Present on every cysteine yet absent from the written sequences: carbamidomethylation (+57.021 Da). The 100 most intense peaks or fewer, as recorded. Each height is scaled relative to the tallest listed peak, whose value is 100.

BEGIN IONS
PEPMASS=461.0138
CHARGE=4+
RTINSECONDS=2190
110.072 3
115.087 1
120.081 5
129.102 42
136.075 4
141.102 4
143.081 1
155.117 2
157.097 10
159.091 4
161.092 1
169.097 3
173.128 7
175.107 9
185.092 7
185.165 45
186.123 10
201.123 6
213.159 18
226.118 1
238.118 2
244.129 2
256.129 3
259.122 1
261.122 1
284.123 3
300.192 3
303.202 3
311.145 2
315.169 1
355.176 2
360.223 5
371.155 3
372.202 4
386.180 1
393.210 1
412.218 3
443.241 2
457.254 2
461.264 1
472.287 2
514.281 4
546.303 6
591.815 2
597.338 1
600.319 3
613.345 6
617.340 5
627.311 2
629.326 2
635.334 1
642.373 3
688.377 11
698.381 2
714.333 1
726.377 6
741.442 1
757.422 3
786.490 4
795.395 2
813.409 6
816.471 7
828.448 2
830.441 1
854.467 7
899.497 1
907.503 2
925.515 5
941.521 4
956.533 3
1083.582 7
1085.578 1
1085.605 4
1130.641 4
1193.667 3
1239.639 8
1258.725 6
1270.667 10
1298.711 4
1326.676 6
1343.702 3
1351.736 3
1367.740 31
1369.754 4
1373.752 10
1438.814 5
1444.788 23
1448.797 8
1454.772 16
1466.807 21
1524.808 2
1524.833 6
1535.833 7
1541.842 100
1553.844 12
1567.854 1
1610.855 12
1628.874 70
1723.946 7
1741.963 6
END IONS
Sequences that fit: {"VLSPADKTNVKAAWGKVG": "high, 99%"}
Formula: C83H137N23O24
Error: +2.9 ppm
Matched intensity: 58%
Cleavages seen: 13 of 17
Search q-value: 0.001
Organism: Homo sapiens
Order taken from the database: K7-V10, V17-G18
Peak annotations: AA-CO internal = 115.087, PA-CO internal = 141.102, AA internal = 143.081, y2-H2O+ = 157.097, immonium W = 159.091, PA internal = 169.097, LS-CO internal = 173.128, y2+ = 175.107, SP internal = 185.092, a2+ = 185.165, GK internal = 186.123, LS internal = 201.123, b2+ = 213.159, SPA-H2O internal = 238.118, DK internal = 244.129, SPA internal = 256.129, PAD internal = 284.123, b3+ = 300.192, y3+ = 303.202, y4+ = 360.223, SPAD internal = 371.155, WGK internal = 372.202, AAWG internal = 386.180, PADK internal = 412.218, AWGK internal = 443.241, KAAW internal = 457.254, y5+ = 546.303, y6-NH3+ = 600.319, y6+ = 617.340, PADKTN internal = 627.311, y7+ = 688.377, y8+ = 816.471, y12+ = 1258.725, y13+ = 1373.752, y14+ = 1444.788, y15-NH3+ = 1524.808, y15+ = 1541.842, y16-H2O+ = 1610.855, y16+ = 1628.874, y17-H2O+ = 1723.946, y17+ = 1741.963

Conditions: organism=Homo sapiens. Sample conditions: material: jejunum biopsy tissue; extract: peptides, guanidine HCl homogenate, acetonitrile precipitation, HLB solid phase extraction, reduced and alkylated. Was there a digestion step? No, the peptides were measured without protease treatment. The instrument was Q Exactive.